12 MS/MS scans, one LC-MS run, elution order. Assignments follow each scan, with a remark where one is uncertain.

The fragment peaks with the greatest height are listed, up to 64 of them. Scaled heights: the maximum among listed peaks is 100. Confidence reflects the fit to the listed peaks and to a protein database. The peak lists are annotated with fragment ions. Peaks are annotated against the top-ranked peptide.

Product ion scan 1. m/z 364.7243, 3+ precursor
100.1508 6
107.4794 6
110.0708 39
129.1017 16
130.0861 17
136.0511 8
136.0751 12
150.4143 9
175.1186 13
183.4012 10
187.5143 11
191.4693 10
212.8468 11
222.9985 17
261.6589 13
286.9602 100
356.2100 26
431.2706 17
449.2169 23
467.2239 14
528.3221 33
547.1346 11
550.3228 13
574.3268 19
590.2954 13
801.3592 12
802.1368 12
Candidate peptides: not identified

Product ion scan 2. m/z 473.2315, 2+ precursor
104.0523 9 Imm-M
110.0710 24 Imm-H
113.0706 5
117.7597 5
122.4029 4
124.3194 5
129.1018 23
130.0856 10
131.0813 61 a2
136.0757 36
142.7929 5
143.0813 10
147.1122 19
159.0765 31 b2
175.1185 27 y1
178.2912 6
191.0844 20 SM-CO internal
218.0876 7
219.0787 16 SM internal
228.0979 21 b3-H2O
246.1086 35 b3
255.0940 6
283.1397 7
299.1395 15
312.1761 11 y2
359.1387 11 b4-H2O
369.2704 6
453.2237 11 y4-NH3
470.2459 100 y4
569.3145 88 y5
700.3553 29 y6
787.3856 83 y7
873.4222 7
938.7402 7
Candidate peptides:
  SASMVGTHR, probability 99%
Mods: none; Calculated monoisotopic mass: 944.4498 Da; Explained intensity: 76%

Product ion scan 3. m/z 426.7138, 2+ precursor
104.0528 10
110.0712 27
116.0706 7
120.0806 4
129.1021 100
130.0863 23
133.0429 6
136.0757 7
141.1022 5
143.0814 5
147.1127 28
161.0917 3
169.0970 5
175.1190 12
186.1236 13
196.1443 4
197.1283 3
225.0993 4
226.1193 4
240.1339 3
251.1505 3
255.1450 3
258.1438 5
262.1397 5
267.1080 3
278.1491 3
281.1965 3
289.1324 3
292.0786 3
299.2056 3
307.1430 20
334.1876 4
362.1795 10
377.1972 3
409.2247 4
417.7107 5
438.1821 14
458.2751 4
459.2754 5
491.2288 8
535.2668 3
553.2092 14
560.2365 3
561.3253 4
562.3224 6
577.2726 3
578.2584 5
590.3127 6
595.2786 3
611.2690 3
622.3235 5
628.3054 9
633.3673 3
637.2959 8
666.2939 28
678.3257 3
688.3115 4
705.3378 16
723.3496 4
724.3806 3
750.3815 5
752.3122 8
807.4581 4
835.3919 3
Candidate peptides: none found

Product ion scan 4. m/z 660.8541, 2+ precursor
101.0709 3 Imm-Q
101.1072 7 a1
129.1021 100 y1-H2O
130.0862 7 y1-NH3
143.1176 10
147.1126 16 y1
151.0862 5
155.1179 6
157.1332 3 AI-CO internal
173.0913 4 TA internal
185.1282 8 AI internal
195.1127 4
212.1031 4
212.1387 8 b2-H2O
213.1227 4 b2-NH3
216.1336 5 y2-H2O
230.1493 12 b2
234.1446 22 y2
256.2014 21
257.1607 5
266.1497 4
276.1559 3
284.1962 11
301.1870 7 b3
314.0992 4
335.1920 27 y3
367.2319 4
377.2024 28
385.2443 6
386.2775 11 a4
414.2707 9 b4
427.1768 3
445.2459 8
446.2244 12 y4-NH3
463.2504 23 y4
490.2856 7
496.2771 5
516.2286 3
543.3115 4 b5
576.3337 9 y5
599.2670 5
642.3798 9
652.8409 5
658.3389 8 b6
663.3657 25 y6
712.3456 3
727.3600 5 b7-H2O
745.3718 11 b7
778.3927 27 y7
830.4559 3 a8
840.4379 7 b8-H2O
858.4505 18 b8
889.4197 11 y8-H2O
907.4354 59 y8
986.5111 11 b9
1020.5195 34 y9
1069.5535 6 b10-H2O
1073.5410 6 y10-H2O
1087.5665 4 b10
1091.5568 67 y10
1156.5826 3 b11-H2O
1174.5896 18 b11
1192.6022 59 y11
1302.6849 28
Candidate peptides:
  KTAIEDSIQTSK, probability 99%
Mods: none; Calculated monoisotopic mass: 1319.6933 Da; Explained intensity: 78%

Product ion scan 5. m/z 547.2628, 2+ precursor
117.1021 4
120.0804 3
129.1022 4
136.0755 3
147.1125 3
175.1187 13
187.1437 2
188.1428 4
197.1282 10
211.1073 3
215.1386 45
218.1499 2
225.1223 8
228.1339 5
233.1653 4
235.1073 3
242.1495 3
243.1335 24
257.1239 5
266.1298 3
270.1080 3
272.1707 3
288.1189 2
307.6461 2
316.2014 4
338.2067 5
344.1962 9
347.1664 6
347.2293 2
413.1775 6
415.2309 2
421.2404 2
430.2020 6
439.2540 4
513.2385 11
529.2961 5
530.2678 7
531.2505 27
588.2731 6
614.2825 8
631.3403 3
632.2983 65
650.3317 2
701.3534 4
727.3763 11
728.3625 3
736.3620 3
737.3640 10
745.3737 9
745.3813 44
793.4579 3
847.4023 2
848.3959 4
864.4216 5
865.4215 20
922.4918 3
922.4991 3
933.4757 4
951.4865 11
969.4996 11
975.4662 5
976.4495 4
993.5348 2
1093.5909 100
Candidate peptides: no confident match

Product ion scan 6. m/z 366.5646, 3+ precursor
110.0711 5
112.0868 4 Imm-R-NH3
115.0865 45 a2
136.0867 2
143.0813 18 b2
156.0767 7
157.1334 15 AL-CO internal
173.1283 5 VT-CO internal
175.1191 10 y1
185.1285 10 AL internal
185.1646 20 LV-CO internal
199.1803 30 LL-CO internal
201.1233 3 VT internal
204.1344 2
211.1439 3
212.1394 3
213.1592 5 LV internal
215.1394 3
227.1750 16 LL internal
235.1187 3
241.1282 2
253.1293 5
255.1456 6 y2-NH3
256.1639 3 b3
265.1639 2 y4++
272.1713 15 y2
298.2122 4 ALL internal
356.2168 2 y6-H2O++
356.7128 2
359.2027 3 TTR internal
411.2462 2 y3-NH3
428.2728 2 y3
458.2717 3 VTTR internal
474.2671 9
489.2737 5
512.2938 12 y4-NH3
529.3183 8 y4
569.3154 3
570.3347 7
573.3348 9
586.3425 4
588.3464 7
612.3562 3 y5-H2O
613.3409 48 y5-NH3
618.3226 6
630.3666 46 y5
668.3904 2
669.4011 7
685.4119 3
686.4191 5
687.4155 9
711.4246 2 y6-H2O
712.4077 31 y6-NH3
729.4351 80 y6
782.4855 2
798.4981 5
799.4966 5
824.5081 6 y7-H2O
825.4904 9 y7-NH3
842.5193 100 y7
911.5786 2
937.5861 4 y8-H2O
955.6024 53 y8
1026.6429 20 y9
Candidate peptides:
  AALLVTTRPR, probability 99%
Mods: none; Calculated monoisotopic mass: 1096.6717 Da; Explained intensity: 84%

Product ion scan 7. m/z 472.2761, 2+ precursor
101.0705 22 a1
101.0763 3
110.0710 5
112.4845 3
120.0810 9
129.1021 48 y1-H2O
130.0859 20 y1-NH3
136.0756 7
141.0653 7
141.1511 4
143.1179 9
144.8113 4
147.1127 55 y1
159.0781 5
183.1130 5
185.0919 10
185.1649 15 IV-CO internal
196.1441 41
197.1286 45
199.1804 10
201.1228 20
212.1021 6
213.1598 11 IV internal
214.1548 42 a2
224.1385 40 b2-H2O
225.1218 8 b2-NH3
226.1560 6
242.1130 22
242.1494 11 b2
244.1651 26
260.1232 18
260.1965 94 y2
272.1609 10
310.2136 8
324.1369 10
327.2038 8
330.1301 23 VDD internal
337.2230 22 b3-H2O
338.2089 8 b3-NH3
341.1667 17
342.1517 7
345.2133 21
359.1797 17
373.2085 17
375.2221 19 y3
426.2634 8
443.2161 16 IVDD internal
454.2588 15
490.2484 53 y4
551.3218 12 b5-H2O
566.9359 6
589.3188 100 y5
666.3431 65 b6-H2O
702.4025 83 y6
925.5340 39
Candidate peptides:
  QLIVDDLK, probability 99%
Mods: none; Calculated monoisotopic mass: 942.5386 Da; Explained intensity: 63%

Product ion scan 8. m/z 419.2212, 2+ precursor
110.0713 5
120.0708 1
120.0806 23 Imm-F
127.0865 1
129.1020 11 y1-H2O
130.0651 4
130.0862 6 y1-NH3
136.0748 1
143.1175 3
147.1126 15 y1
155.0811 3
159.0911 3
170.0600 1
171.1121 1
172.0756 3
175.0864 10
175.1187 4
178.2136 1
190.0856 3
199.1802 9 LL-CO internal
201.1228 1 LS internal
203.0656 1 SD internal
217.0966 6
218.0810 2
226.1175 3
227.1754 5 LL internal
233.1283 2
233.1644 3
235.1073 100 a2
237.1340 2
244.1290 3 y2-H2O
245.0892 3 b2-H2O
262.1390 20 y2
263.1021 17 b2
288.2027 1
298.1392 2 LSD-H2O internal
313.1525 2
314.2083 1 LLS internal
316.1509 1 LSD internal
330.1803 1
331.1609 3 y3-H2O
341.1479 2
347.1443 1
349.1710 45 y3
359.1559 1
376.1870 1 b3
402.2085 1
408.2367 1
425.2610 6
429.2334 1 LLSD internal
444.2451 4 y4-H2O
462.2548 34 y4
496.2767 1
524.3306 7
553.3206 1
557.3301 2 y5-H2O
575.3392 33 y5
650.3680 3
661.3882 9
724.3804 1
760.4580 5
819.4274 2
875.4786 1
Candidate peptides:
  DFLLSDK, probability 80%

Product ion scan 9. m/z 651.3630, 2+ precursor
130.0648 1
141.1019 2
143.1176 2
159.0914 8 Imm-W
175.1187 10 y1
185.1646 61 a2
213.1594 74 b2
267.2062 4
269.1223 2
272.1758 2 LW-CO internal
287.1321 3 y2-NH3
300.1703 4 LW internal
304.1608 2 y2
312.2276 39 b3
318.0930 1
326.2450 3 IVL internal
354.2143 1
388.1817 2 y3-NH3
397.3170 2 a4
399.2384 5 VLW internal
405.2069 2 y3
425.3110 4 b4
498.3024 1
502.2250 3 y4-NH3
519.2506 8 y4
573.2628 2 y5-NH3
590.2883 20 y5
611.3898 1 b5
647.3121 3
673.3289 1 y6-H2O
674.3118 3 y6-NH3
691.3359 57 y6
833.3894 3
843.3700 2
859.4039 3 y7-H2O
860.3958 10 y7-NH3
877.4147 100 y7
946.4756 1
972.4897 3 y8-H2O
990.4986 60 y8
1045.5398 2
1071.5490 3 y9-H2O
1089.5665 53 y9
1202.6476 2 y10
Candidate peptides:
  VIVLWTANTER, probability 99%
Mods: none; Calculated monoisotopic mass: 1300.7139 Da; Explained intensity: 96%

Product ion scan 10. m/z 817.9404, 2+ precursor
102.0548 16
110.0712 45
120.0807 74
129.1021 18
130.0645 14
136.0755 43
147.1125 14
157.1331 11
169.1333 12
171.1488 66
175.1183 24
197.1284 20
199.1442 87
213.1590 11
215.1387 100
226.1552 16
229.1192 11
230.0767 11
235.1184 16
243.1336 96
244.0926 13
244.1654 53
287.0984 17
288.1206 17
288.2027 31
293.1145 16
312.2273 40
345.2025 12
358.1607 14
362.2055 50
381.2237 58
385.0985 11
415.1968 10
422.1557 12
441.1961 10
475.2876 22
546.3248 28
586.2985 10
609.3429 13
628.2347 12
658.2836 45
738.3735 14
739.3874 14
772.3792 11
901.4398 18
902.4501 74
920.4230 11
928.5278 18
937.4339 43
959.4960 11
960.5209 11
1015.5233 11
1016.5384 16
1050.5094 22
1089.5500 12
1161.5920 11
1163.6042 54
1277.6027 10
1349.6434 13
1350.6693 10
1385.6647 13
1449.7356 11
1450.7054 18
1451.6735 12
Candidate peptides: not identified

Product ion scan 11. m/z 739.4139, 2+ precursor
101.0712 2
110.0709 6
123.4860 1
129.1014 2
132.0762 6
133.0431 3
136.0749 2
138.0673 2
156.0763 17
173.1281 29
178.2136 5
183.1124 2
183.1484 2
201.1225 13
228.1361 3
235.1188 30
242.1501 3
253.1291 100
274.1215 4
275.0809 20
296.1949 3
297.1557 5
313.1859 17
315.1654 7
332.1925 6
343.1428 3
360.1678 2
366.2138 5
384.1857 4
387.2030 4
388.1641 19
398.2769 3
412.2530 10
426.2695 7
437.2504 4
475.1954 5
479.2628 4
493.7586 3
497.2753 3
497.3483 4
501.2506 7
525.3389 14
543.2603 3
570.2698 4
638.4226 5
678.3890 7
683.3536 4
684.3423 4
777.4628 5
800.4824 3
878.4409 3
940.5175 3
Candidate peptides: none found

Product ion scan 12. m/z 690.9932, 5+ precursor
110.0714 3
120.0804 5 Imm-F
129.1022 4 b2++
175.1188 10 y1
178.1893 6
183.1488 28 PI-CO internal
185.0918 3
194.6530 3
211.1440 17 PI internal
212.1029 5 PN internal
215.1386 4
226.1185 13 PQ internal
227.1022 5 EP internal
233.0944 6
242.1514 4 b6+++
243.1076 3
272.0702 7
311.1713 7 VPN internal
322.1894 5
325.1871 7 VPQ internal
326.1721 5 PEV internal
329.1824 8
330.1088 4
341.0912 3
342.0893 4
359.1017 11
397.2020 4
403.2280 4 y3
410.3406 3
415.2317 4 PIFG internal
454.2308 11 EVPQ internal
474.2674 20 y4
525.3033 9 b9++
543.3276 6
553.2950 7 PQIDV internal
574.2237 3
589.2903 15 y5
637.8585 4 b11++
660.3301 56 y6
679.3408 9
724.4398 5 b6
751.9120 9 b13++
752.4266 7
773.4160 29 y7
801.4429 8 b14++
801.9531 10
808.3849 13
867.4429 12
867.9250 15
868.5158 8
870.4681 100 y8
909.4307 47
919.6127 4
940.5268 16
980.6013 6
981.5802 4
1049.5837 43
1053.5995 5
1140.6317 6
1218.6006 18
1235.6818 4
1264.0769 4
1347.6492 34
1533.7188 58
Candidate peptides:
  KKPIQEPEVPQIDVPNLKPIFGIPLADAVER, probability 90%
Mods: none; Calculated monoisotopic mass: 3449.9286 Da; Explained intensity: 49%

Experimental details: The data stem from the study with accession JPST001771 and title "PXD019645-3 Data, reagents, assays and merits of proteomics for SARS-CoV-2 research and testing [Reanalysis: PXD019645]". Sample conditions: material: cells. Digestion was done with trypsin. Data acquired on Orbitrap Fusion Lumos.